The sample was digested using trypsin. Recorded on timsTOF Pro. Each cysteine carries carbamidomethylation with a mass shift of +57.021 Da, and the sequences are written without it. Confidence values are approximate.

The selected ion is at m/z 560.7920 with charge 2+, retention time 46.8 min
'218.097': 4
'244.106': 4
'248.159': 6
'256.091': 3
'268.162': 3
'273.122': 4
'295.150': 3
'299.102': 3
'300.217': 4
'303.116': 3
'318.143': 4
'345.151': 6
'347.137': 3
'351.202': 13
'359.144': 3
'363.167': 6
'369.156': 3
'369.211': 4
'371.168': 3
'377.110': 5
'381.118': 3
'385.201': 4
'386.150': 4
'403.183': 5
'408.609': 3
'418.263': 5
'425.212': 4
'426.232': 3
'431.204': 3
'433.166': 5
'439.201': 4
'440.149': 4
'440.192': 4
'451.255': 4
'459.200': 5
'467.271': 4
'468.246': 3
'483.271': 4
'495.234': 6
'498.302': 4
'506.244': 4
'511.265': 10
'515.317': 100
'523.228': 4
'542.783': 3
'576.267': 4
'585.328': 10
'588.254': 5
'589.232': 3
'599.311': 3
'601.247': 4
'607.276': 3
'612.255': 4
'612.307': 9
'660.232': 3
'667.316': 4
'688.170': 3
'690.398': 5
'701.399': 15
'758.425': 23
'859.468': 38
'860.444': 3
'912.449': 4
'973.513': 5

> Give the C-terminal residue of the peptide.
Lysine (K).

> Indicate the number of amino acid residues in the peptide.
The peptide is 10 residues long.

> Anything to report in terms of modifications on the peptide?
No, none.

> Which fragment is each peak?
248.159 = y2 +TK | 418.263 = y4 +AV | 515.317 = y5 +P | 701.399 = y6 +W | 351.202 = y6++ | 758.425 = y7 +G | 859.468 = y8 +T | 973.513 = y9 +N | 363.167 = b3 +FNT | 244.106 = b2-H2O | 345.151 = b3-H2O | 588.254 = b5-H2O | 589.232 = b5-NH3 | 273.122 = internal NTG | 369.211 = internal PAVT | 459.200 = internal NTGW

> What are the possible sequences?
1. FNTGWPAVTK, 99%

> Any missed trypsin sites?
None.

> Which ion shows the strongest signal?
What appears at m/z 515.317 is y5, namely the last 5 residues (PAVTK), charge 1+.

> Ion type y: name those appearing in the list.
y2, y4, y5, y6, y7, y8 and y9.